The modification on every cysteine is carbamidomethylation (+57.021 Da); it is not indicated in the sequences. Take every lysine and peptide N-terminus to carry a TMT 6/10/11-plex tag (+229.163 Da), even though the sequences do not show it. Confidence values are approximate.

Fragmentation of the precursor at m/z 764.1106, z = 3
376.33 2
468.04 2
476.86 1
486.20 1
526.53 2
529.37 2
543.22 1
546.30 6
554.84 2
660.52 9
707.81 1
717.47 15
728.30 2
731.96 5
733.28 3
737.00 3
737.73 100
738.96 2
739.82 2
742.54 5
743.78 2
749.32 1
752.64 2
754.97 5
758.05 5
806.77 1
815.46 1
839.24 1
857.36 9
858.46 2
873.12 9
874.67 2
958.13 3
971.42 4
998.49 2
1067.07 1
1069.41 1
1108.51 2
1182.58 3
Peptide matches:
* ALEPQTTVIHNPVDGIK [near certain]
Mods: only the fixed ones
Theoretical neutral mass: 2289.3098 Da
Mass error: +0.1 ppm
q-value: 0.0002
Protein match: Calcium/calmodulin-dependent protein kinase type II subunit beta (Camk2b, P28652)
Protein positions: 376-392
Precursor neutral mass: 2289.310 Da
Order taken from the database: A1-I9, P12-D14, G15-I16
Peaks accounted for: 376.33 [y1+], 546.30 [y3+], 554.84 [y8++], 660.52 [b10++], 717.47 [b11++], 758.05 [precursor-H2O+++], 857.36 [y6+], 858.46 [y6+ M+1], 873.12 [b14++], 958.13 [b16++], 971.42 [y7+], 1108.51 [y8+], 1182.58 [b9+]

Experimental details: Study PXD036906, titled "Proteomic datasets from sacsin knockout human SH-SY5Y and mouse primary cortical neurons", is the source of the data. This sample is of Mus musculus origin. Cleaved with trypsin. Fragmentation type: CID. Fragment tolerance: 0.5 m/z.